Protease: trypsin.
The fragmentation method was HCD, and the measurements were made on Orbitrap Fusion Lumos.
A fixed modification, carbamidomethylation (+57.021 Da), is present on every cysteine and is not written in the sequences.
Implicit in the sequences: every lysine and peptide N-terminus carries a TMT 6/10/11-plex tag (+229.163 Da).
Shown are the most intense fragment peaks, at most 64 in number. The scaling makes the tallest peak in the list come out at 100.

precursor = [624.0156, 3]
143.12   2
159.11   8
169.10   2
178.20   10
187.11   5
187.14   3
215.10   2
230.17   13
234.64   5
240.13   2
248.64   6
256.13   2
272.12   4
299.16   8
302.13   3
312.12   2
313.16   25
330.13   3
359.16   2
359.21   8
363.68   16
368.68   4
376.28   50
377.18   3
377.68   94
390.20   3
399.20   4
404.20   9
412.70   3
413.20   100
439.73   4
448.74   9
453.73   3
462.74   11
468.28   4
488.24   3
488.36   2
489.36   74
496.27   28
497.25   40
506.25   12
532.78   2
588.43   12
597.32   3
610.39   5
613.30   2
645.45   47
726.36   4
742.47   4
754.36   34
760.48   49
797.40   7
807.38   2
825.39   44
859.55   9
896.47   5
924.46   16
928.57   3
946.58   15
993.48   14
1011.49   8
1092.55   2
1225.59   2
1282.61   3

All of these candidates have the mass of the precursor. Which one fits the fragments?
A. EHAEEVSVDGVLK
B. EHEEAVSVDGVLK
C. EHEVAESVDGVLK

(B)

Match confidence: 99%
Matched peaks: {"y1": 376.28, "y2": 489.36, "y3": 588.43, "y4": 645.45, "y5": 760.48, "y6": 859.55, "y7": 946.58, "b1": 359.21, "b2": 496.27, "b2++": 248.64, "b3++": 313.16, "b4": 754.36, "b4++": 377.68, "b5": 825.39, "b5++": 413.20, "b6": 924.46, "b6++": 462.74, "b7": 1011.49, "b7++": 506.25, "b9": 1225.59, "b9++": 613.30, "b10": 1282.61, "y5-H2O": 742.47, "y7-H2O": 928.57, "b4-H2O++": 368.68, "b5-H2O": 807.38, "b5-H2O++": 404.20, "b6-H2O++": 453.73, "b7-H2O": 993.48, "b7-H2O++": 497.25, "b8-H2O": 1092.55, "a2": 468.28, "a3": 597.32, "a4": 726.36, "a5": 797.40, "a6": 896.47, "int VS-CO": 159.11, "int VS-H2O": 169.10, "int VS": 187.11, "int VD": 215.10, "int VDG": 272.12, "int SVD": 302.13, "int EEA-H2O": 312.12, "int EEA": 330.13, "int SVDG": 359.16, "intact tag": 230.17}